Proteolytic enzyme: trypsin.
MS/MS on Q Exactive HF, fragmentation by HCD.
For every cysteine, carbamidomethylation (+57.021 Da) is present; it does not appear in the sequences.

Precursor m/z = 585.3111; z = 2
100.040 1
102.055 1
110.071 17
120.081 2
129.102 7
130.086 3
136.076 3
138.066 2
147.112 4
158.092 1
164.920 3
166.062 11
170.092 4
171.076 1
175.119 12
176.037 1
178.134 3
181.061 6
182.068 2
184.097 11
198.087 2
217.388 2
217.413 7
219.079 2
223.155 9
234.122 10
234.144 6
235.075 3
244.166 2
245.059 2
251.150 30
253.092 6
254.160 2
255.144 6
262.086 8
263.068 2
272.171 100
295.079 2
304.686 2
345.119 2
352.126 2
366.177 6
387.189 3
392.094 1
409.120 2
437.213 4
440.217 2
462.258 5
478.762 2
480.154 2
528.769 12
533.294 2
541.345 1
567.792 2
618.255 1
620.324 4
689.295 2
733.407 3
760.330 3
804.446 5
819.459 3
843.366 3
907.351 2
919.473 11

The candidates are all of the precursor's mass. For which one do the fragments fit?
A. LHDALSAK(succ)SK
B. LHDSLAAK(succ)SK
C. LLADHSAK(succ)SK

Option A, LHDALSAK(succ)SK. Number of matched b and y ions: 12 for A, 9 for B and 6 for C.

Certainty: 0.99
Annotation: H immonium at 110.071, y1-H2O at 129.102, y1-NH3 at 130.086, y1 at 147.112, a2 at 223.155, y2 at 234.144, b2 at 251.150, b3 at 366.177, int(SAK(succ)) at 387.189, b4 at 437.213, y3 at 462.258, y9++ at 528.769, y4 at 533.294, y5 at 620.324, y6 at 733.407, y7 at 804.446, y8 at 919.473